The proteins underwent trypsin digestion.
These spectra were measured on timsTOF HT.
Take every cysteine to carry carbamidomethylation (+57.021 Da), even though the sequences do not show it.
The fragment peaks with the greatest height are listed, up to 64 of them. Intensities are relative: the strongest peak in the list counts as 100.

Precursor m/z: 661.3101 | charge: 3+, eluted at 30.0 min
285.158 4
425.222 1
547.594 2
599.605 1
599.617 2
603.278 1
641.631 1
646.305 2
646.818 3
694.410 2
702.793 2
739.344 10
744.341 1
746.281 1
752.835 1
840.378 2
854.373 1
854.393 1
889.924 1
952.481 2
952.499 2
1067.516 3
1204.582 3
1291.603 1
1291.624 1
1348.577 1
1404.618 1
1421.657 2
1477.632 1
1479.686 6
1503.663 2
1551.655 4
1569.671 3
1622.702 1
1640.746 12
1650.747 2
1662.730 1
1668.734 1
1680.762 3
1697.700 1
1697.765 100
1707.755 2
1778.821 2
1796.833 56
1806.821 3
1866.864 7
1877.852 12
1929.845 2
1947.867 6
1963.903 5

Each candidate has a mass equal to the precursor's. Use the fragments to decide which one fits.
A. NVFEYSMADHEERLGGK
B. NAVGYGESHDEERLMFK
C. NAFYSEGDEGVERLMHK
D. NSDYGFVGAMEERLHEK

The peptide is NAVGYGESHDEERLMFK (B). b and y ions matched: 0 for A, 12 for B, 1 for C and 1 for D.

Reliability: confident
Peak assignments: 425.222 y3, 694.410 y5, 952.499 y7, 1067.516 y8, 1204.582 y9, 1291.603 y10, 646.305 y10^2, 739.344 y12^2, 1640.746 y13, 1697.765 y14, 1796.833 y15, 599.617 y15^3, 285.158 b3, 1680.762 y14-NH3, 840.378 y14-H2O^2, 1778.821 y15-H2O, 889.924 y15-H2O^2